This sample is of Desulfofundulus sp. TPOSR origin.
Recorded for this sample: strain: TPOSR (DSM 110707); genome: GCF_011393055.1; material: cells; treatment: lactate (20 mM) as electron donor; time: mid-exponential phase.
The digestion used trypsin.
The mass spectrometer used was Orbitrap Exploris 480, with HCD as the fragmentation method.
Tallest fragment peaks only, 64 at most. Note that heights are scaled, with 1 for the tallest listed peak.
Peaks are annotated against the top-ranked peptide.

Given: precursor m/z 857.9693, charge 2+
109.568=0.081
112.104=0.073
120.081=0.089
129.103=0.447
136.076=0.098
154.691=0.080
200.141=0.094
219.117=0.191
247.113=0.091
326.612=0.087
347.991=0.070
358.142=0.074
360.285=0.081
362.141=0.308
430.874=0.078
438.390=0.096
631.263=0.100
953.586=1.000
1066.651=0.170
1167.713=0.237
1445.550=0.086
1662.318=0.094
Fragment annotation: a2 at 219.117 | b2 at 247.113 | b3 at 362.141 | b5-H2O at 631.263 | y9 at 953.586 | y11 at 1167.713
Assignment: M(ox)VDWTIPGEVLILGR - very likely
PTMs: oxidation on M1; Elemental formula: C78H127N19O22S; Monoisotopic mass: 1713.9124 Da; Mass error: +6.8 ppm; Intensity explained: 52%